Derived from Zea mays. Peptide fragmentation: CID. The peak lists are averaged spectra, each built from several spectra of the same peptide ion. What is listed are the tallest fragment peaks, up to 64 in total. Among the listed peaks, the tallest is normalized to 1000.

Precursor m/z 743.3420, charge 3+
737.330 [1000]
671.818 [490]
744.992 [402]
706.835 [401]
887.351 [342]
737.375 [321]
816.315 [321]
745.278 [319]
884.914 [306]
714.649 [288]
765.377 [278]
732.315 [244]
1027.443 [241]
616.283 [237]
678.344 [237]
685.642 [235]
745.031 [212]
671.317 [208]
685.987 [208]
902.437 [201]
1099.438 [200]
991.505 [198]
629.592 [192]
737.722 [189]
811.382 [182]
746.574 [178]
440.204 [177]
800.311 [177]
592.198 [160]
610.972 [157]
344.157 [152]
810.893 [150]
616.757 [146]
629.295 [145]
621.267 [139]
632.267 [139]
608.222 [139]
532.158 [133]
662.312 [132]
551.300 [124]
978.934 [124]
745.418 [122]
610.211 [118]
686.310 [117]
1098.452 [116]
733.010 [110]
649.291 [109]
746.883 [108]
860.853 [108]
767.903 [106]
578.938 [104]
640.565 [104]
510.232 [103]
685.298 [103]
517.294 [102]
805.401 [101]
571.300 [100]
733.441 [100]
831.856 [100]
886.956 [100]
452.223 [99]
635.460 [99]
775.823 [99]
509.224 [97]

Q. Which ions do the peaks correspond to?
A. p-H2O(3+) at 737.33; y12(2+) at 706.84; b9 at 887.35; b8 at 816.32; b7 at 745.28; y6 at 765.38; b14(2+) at 732.32; b19(2+) at 1027.44; y5 at 678.34; y11(2+) at 671.32; y7 at 902.44; y14(2+) M+1 at 811.38; int. PNID at 440.20; y14(2+) at 810.89; b6 at 608.22; y11-H2O(2+) at 662.31; b11 at 1098.45; b15(2+) at 775.82; y8(2+) at 509.22

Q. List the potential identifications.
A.
1) SSGDNFHAAPNIDHSQEFVR [99%]

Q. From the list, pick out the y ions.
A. y5, y6, y7, y8, y11, y12 and y14.

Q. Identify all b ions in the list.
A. b6, b7, b8, b9, b11, b14, b15 and b19.